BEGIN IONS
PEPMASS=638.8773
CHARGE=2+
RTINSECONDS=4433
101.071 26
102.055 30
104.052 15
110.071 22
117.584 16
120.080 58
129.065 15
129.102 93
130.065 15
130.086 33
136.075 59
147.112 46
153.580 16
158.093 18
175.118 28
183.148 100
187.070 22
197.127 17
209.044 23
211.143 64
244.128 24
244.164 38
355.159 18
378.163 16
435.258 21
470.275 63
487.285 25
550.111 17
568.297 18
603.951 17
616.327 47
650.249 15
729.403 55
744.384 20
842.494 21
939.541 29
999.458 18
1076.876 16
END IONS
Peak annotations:
y1 +K 147.112
y2 +P 244.164
y4 +DK 487.285
y5 +E 616.327
y7 +LI 842.494
y8 +P 939.541
y8++ 470.275
b4 435.258
y1-H2O 129.102
y1-NH3 130.086
a2 197.127
PLIED internal 568.297
Q immonium 101.071
E immonium 102.055
Matches:
* (pyro)-QLLPLIEDKPK | 99%
Elemental formula: C60H101N13O17
Precursor mass error: -3.0 ppm
Cleavages seen: 6 of 10
Source protein: Phosphoenolpyruvate mutase (pepM, A0A0K2G853)
Protein's organism: Nitrospira moscoviensis

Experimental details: Sample: Nitrospira moscoviensis. Conditions of this sample: run type: fraction series; strain: M-1; genome: NZ_CP011801.1; material: cells; medium: NOB mineral salts medium with nitrite; setting: membrane bioreactor, steady state; extract: soluble protein fraction, high pH reversed-phase fractionated; fraction: high pH fraction 4. The proteins were cleaved with trypsin. The data come from Q Exactive.